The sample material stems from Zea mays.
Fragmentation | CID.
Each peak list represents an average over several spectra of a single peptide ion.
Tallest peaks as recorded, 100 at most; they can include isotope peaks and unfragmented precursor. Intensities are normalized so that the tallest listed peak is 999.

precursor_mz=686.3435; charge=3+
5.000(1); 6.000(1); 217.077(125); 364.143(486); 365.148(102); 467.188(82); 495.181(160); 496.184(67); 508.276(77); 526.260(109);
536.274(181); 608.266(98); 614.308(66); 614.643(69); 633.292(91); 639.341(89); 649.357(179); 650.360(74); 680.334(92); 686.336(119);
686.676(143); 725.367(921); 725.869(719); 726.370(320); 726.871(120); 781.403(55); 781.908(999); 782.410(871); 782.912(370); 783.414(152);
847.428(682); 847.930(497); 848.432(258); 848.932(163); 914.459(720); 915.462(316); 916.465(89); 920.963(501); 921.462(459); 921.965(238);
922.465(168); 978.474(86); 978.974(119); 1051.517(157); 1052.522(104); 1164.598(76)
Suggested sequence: TDFMLGDILHPAINWADK
Estimated confidence: 0.99
Mods: none | Molecular formula: C94H141N23O27S | Bonds covered: 10 of 17
Matched peaks: 633.292 y(5), 914.459 y(8), 1051.517 y(9), 526.260 y(9)++, 1164.598 y(10), 639.341 y(11)++, 725.367 y(13)++, 781.908 y(14)++, 847.428 y(15)++, 920.963 y(16)++, 614.308 y(16)+++, 978.474 y(17)++, 217.077 b(2), 364.143 b(3), 495.181 b(4), 608.266 b(5), 467.188 a(4), 680.334 prec-H2O+++, 686.336 prec+++, 365.148 b(3) isotope, 496.184 b(4) isotope, 614.643 y(16)+++ isotope, 686.676 prec+++ isotope, 725.869 y(13)++ isotope, 726.370 y(13)++ 2nd isotope, 726.871 y(13)++ 3rd isotope, 782.410 y(14)++ isotope, 782.912 y(14)++ 2nd isotope, 783.414 y(14)++ 3rd isotope, 847.930 y(15)++ isotope, 848.432 y(15)++ 2nd isotope, 848.932 y(15)++ 3rd isotope, 915.462 y(8) isotope, 916.465 y(8) 2nd isotope, 921.462 y(16)++ isotope, 921.965 y(16)++ 2nd isotope, 922.465 y(16)++ 3rd isotope, 978.974 y(17)++ isotope, 1052.522 y(9) isotope